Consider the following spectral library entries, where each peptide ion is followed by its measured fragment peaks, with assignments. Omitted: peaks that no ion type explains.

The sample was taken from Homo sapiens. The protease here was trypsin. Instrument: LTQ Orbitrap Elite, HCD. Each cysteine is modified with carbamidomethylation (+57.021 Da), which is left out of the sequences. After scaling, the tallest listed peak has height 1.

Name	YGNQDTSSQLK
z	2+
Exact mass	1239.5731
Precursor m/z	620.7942
peak_mz    intensity  ion
129.102    0.16       y1-18
130.086    0.11       y1-17
136.075    1.00       imm Y
147.113    0.17       y1
193.097    0.07       a2
221.092    0.15       b2
260.196    0.10       y2
335.133    0.08       b3
388.252    0.07       y3
475.285    0.13       y4
562.317    0.19       y5
663.366    0.32       y6
761.360    0.05       y7-17
778.394    0.35       y7
889.425    0.13       y8-17
906.446    0.14       y8
1003.475   0.06       y9-17
1020.490   0.09       y9
1060.485   0.13       y10-17
1077.504   0.23       y10
P(correct): 99%

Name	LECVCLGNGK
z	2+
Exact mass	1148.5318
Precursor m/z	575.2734
peak_mz    intensity  ion
129.102    0.38       y1-18
130.086    0.08       y1-17
133.043    0.55       imm C(cam)
147.112    0.16       y1
204.135    0.13       y2
215.139    0.99       a2
232.111    0.40       int. CV-28
243.133    0.45       b2
246.127    0.10       int. CL-28
260.106    0.19       int. CV
272.069    0.11       int. EC-18
274.121    0.09       int. CL
290.078    0.09       int. EC
301.149    0.07       y3-17
318.179    0.16       y3
331.143    0.06       int. CLG
358.173    0.13       y4-17
375.199    0.55       y4
403.164    0.25       b3
420.136    0.19       int. CVC
454.207    0.10       y8(2+)
471.254    0.06       y5-17
488.283    0.40       y5
566.268    0.11       precursor-18(2+)
631.287    0.23       y6-17
648.312    1.00       y6
730.356    0.06       y7-17
747.381    0.48       y7
890.383    0.15       y8-17
907.411    0.82       y8
1018.443   0.06       y9-18
1036.456   0.23       y9
P(correct): 99%

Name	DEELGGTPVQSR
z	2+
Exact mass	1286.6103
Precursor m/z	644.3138
peak_mz    intensity  ion
175.118    0.10       y1
197.127    0.03       int. PV
215.138    0.06       int. EL-28
216.098    0.24       int. QS
217.082    0.36       a2
225.124    0.02       int. EL-18
243.134    0.02       int. EL
245.077    0.56       b2
259.092    0.04       int. EE
262.150    0.04       y2
329.182    0.02       int. LGGT
346.121    0.03       a3
356.106    0.05       b3-18
373.182    0.02       y3-17
374.119    0.37       b3
390.210    0.05       y3
569.301    0.04       y5-17
586.331    0.49       y5
635.308    0.02       precursor-18(2+)
687.372    0.07       y6
726.382    0.03       y7-18
744.399    0.23       y7
783.412    0.10       y8-18
801.420    1.00       y8
896.490    0.03       y9-18
897.477    0.03       y9-17
914.505    0.33       y9
1043.549   0.06       y10
P(correct): 99%